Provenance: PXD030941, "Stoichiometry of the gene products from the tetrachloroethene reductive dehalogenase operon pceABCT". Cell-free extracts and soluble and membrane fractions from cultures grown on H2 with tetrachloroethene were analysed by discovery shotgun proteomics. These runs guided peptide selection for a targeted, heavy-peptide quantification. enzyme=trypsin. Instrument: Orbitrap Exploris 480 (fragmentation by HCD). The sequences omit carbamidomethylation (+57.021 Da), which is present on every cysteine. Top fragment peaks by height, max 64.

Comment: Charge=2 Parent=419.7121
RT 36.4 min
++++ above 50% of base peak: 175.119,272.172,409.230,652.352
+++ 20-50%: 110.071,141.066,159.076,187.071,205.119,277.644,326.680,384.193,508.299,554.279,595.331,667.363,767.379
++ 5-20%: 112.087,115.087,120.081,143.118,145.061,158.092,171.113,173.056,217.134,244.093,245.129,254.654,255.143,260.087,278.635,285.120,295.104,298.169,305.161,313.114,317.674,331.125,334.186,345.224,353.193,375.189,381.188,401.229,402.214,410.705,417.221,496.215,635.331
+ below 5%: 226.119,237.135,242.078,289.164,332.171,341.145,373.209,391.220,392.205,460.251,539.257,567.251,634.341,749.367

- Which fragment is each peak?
  175.119: y(1), 272.172: y(2), 409.230: y(3), 508.299: y(4), 254.654: y(4)++, 595.331: y(5), 298.169: y(5)++, 652.352: y(6), 326.680: y(6)++, 767.379: y(7), 384.193: y(7)++, 187.071: b(2), 244.093: b(3), 331.125: b(4), 567.251: b(6), 158.092: y(1)-NH3, 255.143: y(2)-NH3, 391.220: y(3)-H2O, 392.205: y(3)-NH3, 289.164: y(5)-H2O++, 634.341: y(6)-H2O, 635.331: y(6)-NH3, 317.674: y(6)-H2O++, 749.367: y(7)-H2O, 375.189: y(7)-H2O++, 313.114: b(4)-H2O, 159.076: a(2), 539.257: a(6), 410.705: prec-H2O++, 145.061: int. GS, 173.056: int. DG, 237.135: int. VH, 242.078: int. DGS-H2O, 260.087: int. DGS, 334.186: int. VHP, 381.188: int. GSVH, 110.071: immonium H, 112.087: immonium R-NH3

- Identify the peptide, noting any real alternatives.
  #1 ADGSVHPR (confident)

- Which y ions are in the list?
  y1, y2, y3, y4, y5, y6 and y7.

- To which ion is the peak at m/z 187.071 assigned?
  Assignment for m/z 187.071: b(2), i.e. the first 2 residues (AD), charge 1+.

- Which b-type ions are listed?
  b2, b3, b4 and b6.

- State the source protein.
  Tyrosine--tRNA ligase (tyrS, A0A857DPG7), residues 296 to 303.